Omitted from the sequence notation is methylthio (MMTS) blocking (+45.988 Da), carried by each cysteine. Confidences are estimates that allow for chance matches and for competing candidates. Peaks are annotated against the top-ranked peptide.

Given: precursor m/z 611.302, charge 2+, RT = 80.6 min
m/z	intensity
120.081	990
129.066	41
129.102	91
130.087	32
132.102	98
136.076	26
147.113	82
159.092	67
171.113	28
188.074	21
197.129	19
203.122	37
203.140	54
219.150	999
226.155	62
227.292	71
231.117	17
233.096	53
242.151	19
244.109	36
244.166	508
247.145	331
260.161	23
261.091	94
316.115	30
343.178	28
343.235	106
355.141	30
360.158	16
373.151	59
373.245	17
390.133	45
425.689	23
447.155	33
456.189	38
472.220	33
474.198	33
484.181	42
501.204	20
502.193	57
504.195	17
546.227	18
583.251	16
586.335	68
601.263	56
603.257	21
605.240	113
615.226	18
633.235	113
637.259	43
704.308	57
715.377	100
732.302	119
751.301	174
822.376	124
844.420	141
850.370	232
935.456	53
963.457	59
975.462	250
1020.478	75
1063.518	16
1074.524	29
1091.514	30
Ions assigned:
147.113 → y1
244.166 → y2
343.235 → y3
586.335 → y5
715.377 → y6
844.420 → y7
975.462 → y8
1074.524 → y9
247.145 → b2
129.102 → y1-H2O
130.087 → y1-NH3
226.155 → y2-H2O
219.150 → a2
197.129 → internal VP
203.122 → internal VM-CO
231.117 → internal VM
233.096 → internal ME-CO
244.109 → internal GW
261.091 → internal ME
316.115 → internal EEG
343.178 → internal GWV
355.141 → internal EGW-H2O
360.158 → internal VME
373.151 → internal EGW
390.133 → internal MEE
447.155 → internal MEEG
472.220 → internal EGWV
502.193 → internal EEGW
120.081 → imm(F)
159.092 → imm(W)
Possible identities: {"FVMEEGWVPK": "99%"}
PTMs: none
Chemical formula: C58H84N12O15S
Intensity explained: 70%
Backbone bonds with an ion: 8 of 9
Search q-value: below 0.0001
Residues the ladder does not order: G6-W7

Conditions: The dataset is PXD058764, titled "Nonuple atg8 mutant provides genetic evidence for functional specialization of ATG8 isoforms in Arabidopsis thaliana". Taxonomy: Arabidopsis thaliana. Cleavage enzyme: trypsin. Tandem mass spectra were obtained on Orbitrap Exploris 480 by means of HCD fragmentation.